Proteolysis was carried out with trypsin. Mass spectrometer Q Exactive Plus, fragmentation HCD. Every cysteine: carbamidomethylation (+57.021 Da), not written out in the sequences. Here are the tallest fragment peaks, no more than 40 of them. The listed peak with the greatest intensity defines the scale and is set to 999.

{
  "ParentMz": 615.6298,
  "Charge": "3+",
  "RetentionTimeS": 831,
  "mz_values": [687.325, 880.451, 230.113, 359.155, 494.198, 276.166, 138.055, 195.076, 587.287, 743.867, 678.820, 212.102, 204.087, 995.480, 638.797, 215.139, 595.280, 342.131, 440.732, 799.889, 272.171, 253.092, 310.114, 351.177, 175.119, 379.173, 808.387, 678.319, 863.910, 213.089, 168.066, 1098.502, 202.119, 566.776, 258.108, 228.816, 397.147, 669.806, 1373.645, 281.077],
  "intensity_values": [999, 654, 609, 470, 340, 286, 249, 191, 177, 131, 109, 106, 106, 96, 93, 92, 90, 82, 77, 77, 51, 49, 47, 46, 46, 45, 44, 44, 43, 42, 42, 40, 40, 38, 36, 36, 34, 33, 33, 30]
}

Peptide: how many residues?
16 residues.

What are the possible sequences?
#1 TQEIPSGHDPSKYETR (confidence 0.99)

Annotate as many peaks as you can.
175.119 -> y1, 202.119 -> a2, 212.102 -> b2-H2O, 213.089 -> b2-NH3, 230.113 -> b2, 253.092 -> internal HD, 258.108 -> internal QE, 276.166 -> y2, 310.114 -> internal GHD, 342.131 -> b3-NH3, 359.155 -> b3, 379.173 -> internal PSGH, 397.147 -> internal SGHD, 440.732 -> y7++, 494.198 -> internal PSGHD, 566.776 -> y9++, 595.280 -> y10++, 638.797 -> y11++, 678.319 -> y12-H2O++, 678.820 -> y12-NH3++, 687.325 -> y12++, 743.867 -> y13++, 808.387 -> y14++, 863.910 -> y15-NH3++, 880.451 -> y7, 995.480 -> y8, 1373.645 -> y12